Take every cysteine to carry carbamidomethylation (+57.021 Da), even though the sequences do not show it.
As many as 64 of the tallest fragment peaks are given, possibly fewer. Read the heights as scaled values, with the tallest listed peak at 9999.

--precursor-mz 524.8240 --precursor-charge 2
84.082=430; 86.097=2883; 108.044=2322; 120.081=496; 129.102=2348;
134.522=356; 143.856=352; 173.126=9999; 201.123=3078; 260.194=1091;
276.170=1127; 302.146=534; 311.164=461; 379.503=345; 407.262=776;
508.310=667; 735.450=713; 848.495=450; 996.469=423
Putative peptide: SILGVATFKL
Assignment confidence: 99%
Other contenders: none found
PTMs: none
Error: +0.6 ppm
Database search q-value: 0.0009
Source protein: Conserved domain protein (SP_1363, A0A0H2UQG8)
Residues: 335-344
Precursor neutral mass: 1047.633 Da
Residues whose order the peaks leave open: S1-I2, L3-A6, K9-L10
Explained peaks:
260.194 y2+
407.262 y3+
508.310 y4+
201.123 b2+
173.126 a2+
276.170 internal FK
84.082 imm(K-NH3)
86.097 imm(L/I)
120.081 imm(F)

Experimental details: The sample was obtained from Streptococcus pneumoniae TIGR4. Purified 70S ribosomes were lysed in LDS buffer with nuclease. 20 µg of protein was run partway into a 10% Bis-Tris gel and Coomassie stained. Each lane was cut into three slices and digested with trypsin. LC-MS/MS on a Q Exactive HF. Sample conditions: strain: TIGR4; material: purified 70S ribosome; genotype: wild type; extract: in-gel trypsin digest, three gel slices. Proteolysis was carried out with trypsin. The spectra were recorded on Q Exactive HF.